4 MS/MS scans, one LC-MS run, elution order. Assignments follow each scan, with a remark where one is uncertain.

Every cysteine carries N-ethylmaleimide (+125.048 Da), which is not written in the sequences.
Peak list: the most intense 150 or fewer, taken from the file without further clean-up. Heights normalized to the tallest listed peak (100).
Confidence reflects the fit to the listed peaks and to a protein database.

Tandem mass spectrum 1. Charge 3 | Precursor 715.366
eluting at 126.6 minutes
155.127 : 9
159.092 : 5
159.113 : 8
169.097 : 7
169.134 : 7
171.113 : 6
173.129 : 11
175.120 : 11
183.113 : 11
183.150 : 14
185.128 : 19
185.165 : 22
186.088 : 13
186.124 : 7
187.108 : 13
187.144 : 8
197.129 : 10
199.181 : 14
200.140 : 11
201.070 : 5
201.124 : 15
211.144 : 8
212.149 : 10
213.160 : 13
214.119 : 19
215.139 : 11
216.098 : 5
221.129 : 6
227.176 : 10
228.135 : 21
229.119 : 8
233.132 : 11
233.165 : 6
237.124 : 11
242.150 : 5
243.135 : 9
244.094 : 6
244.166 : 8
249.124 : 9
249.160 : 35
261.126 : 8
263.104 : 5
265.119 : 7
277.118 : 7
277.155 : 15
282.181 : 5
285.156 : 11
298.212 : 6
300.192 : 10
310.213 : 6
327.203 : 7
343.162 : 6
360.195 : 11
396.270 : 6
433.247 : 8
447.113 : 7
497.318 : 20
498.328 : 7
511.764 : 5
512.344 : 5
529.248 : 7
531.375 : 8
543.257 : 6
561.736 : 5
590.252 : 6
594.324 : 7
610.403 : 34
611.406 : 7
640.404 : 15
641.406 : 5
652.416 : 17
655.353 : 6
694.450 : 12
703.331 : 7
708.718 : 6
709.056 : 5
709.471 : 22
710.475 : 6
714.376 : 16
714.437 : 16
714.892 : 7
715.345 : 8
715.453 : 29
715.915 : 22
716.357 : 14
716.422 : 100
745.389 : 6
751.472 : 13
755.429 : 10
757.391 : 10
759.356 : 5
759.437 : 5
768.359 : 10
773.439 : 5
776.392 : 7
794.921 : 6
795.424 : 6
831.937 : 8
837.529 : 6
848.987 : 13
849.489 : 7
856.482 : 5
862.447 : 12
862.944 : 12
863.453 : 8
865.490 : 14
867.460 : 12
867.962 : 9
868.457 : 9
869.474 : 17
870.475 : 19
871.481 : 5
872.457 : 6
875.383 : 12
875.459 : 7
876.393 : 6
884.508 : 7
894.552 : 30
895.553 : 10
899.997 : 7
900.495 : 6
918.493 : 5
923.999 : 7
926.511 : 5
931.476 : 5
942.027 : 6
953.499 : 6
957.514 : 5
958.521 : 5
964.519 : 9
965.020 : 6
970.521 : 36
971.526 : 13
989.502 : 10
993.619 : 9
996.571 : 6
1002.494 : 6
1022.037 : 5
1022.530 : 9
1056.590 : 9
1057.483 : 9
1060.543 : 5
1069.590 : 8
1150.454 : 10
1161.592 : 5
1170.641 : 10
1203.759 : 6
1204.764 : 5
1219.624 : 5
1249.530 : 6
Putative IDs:
* M[+15.9949]LVDDIGDVTVTNDGATILR[+10.0083], probability 99%
Ion assignments: y1 185.128; b2-CH4SO 197.129; a2 233.132; b2 261.126; y2 298.212; b3 360.195; y4 512.344; b5 590.252; y6 640.404; y6 13C 641.406; b6 703.331; y7 755.429; y8 869.474; y8 13C 870.475; y8 13C2 871.481; b8 875.383; b8 13C 876.393; y9-NH3 953.499; y9 970.521; y9 13C 971.526; b10-H2O 1057.483; y10 1069.590; y11 1170.641

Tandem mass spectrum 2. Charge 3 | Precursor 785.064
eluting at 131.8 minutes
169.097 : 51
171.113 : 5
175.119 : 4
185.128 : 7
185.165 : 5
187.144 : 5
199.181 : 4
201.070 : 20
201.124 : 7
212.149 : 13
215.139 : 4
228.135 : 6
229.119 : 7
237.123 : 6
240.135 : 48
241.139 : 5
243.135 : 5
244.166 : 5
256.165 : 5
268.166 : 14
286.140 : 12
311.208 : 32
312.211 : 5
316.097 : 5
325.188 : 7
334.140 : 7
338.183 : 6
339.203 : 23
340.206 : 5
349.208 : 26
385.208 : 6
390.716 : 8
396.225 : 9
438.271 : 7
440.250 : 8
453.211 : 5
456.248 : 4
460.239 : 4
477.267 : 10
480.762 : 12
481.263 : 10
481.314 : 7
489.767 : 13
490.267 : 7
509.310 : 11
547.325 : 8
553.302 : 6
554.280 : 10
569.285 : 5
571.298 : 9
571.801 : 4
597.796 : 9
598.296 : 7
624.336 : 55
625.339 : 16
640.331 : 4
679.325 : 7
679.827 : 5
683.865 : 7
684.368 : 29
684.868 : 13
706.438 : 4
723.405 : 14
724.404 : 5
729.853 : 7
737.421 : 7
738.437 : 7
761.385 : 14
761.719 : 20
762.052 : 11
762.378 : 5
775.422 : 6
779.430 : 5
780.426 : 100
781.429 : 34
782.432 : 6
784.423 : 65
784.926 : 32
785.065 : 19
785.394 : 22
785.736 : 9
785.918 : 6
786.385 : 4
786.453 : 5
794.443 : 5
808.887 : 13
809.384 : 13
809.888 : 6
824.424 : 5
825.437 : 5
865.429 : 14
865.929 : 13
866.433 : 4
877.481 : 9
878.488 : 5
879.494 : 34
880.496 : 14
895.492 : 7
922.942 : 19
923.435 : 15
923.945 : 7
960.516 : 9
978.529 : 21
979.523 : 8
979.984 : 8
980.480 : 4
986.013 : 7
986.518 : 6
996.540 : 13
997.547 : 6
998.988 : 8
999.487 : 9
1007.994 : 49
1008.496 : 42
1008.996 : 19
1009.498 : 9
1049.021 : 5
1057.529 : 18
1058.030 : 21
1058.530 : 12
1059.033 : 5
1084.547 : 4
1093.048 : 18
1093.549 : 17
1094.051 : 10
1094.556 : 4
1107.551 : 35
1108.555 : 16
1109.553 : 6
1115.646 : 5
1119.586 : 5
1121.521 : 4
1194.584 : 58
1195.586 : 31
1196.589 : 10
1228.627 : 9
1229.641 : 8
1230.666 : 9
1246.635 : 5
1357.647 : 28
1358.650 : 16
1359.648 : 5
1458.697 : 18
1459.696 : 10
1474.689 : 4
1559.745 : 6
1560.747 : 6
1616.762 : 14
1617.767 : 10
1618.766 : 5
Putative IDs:
* APAVGIDLGTTYSCVGVFQHGK[+8.0142], probability 99%
Ion assignments: b2 169.097; int AV 171.113; int ID-CO 201.124; y2 212.149; int AVG 228.135; int ID 229.119; b3 240.135; b3 13C 241.139; int VGV 256.165; int PAV 268.166; int GID 286.140; a4 311.208; a4 13C 312.211; int SC 316.097; int PAVG 325.188; b4 339.203; b4 13C 340.206; y3 349.208; int VGID 385.208; y7 2+ 390.716; b5 396.225; int PAVGI 438.271; y8 2+ 440.250; y4-NH3 460.239; y4 477.267; a6 481.314; b6 509.310; int PAVGID 553.302; y9 2+ 554.280; y10 2+ 597.796; y10 2+ 13C 598.296; b7 624.336; b7 13C 625.339; y11 2+ 679.325; y11 2+ 13C 679.827; y6 723.405; y6 13C 724.404; y12 2+ 729.853; b8 737.421; y21 3+ 761.385; y21 3+ 13C 761.719; y21 3+ 13C2 762.052; y7 780.426; y7 13C 781.429; y7 13C2 782.432; parent 3+ 785.065; parent 3+ 13C 785.394; b9 794.443; y14 2+ 808.887; y14 2+ 13C 809.384; y14 2+ 13C2 809.888; y15 2+ 865.429; y15 2+ 13C 865.929; y15 2+ 13C2 866.433; b10-H2O 877.481; b10-H2O 13C 878.488; y8 879.494; y8 13C 880.496; b10 895.492; y16 2+ 922.942; b11-H2O 978.529; b11-H2O 13C 979.523; b11 996.540; b11 13C 997.547; y18-H2O 2+ 998.988; y18-H2O 2+ 13C 999.487; y18 2+ 1007.994; y18 2+ 13C 1008.496; y18 2+ 13C2 1008.996; y18 2+ 13C3 1009.498; y19-NH3 2+ 1049.021; y19 2+ 1057.529; y19 2+ 13C 1058.030; y19 2+ 13C2 1058.530; y19 2+ 13C3 1059.033; y20 2+ 1093.048; y20 2+ 13C 1093.549; y20 2+ 13C2 1094.051; y20 2+ 13C3 1094.556; y9 1107.551; y9 13C 1108.555; y9 13C2 1109.553; y10 1194.584; y10 13C 1195.586; y10 13C2 1196.589; b13-H2O 1228.627; b13 1246.635; y11 1357.647; y11 13C 1358.650; y11 13C2 1359.648; y12 1458.697; y12 13C 1459.696; b14 1474.689; y13 1559.745; y13 13C 1560.747; y14 1616.762; y14 13C 1617.767; y14 13C2 1618.766

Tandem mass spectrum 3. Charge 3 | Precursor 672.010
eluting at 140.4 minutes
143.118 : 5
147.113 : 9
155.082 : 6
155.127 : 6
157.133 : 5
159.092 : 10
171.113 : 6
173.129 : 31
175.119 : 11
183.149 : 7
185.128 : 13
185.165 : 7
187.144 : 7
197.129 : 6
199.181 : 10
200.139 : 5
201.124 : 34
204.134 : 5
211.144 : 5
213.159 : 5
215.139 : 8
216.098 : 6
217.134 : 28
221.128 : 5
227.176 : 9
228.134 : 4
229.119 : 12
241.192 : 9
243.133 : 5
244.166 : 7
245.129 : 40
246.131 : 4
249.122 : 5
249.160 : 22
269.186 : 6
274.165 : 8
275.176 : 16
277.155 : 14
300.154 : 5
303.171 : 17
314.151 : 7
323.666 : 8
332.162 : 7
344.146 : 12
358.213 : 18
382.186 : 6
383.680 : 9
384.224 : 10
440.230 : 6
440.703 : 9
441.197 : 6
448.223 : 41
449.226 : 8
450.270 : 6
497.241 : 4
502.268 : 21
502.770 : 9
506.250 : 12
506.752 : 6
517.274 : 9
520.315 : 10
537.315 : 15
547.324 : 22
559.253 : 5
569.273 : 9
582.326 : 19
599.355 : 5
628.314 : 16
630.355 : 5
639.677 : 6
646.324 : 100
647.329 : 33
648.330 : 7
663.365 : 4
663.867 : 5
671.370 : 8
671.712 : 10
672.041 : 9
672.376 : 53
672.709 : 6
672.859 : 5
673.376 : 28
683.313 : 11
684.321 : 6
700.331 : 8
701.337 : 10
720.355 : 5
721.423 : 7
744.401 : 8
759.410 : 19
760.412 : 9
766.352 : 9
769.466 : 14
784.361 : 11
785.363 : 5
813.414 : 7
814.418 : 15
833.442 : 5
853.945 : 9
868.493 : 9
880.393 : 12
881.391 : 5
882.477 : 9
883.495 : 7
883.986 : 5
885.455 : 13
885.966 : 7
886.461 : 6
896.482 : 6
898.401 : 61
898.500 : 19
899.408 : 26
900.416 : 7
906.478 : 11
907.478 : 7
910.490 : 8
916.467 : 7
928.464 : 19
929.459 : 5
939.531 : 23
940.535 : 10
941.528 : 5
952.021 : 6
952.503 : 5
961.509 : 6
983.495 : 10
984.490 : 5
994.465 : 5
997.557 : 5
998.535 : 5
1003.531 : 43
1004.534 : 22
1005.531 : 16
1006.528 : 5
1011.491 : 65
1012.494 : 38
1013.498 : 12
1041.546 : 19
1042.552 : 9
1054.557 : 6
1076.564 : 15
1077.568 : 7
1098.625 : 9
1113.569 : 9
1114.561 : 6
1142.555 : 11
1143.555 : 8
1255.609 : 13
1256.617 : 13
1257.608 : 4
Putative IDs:
* [+42.0106]-HFIENTNLPFLPTPM[+15.9949]GK, probability 50%
* something unlisted, probability 50%
Ion assignments: y1 147.113; y2 204.134; y6 2+ 323.666; int LPF 358.213; b6-H2O 2+ 383.680; y4-CH4SO 384.224; b3 440.230; b7-H2O 2+ 440.703; b7-NH3 2+ 441.197; y4 448.223; y4 13C 449.226; b8-H2O 2+ 497.241; y9 2+ 502.268; y9 2+ 13C 502.770; b8 2+ 506.250; b8 2+ 13C 506.752; b4 569.273; y6-CH4SO 582.326; b10 2+ 628.314; y6 646.324; y6 13C 647.329; y6 13C2 648.330; b5 683.313; b5 13C 684.321; y7 759.410; y7 13C 760.412; b6-H2O 766.352; b6 784.361; b6 13C 785.363; b7-H2O 880.393; b7-H2O 13C 881.391; b7 898.401; b7 13C 899.408; b7 13C2 900.416; y8 906.478; y8 13C 907.478; y9-CH4SO 939.531; y9-CH4SO 13C 940.535; a8 983.495; a8 13C 984.490; b8-NH3 994.465; y9 1003.531; y9 13C 1004.534; y9 13C2 1005.531; y9 13C3 1006.528; b8 1011.491; b8 13C 1012.494; b8 13C2 1013.498; b10 1255.609; b10 13C 1256.617

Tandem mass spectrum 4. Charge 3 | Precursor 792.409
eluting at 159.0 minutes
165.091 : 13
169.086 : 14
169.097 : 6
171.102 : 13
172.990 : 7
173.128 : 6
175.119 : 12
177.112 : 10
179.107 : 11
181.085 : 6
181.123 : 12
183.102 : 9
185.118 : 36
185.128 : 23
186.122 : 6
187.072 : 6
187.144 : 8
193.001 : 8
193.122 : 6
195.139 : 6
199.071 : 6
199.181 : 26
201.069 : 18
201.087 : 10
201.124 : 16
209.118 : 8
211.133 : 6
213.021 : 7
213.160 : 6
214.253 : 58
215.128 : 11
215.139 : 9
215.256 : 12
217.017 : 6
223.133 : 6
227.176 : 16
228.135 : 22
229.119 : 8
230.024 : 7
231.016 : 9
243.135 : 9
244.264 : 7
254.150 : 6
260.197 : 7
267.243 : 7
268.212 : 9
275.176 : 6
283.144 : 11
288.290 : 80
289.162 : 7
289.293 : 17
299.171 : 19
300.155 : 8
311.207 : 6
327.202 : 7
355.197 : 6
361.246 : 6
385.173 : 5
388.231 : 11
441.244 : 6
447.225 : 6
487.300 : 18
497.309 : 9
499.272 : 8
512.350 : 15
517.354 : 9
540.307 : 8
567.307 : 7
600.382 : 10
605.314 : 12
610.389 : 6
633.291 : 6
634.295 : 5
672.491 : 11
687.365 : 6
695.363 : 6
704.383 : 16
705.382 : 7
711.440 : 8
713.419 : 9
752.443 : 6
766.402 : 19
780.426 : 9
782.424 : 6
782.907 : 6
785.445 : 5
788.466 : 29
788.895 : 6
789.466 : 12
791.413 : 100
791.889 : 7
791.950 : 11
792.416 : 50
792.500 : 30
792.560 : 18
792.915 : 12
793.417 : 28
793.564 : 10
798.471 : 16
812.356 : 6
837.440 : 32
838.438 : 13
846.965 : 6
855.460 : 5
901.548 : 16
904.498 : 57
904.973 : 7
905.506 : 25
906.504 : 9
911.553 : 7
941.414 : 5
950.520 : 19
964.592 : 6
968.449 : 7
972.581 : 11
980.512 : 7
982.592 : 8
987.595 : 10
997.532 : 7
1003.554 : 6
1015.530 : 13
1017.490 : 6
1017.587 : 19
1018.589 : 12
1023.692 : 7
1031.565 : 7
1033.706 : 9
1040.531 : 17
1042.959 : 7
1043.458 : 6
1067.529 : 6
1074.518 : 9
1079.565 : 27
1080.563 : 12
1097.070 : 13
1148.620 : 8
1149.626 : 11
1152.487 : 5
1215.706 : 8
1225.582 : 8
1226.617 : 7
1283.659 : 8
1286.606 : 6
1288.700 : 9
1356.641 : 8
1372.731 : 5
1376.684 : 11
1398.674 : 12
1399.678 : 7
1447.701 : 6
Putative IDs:
* INALTAAAEAACMILSVDETIK selected as M+2, probability 90%
Ion assignments: y3 2+ 181.123; b2 228.135; y2 260.197; b3 299.171; y3 361.246; b6-NH3 567.307; y5 605.314; y6-NH3 687.365; y6 704.383; y6 13C 705.382; b9-H2O 837.440; b9-H2O 13C 838.438; b9 855.460; y8 904.498; y8 13C 905.506; y8 13C2 906.504; b11-NH3 980.512; b11 997.532; y9 1017.587; y9 13C 1018.589; y10 1148.620; y10 13C 1149.626; b12 1225.582; b13 1356.641; y11 1376.684; y12 1447.701

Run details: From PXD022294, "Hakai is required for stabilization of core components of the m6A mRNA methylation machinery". The sample comes from Drosophila melanogaster. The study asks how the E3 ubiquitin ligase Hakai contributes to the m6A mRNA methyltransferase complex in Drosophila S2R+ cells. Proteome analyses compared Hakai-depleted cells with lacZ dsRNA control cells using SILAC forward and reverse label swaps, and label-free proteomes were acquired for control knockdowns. The sample: strain: S2R+; material: cells; silac mix: Hakai knockdown (heavy) vs lacZ control knockdown (light), forward. Enzyme used for proteolysis: trypsin. Spectra were recorded on Q Exactive Plus using HCD fragmentation.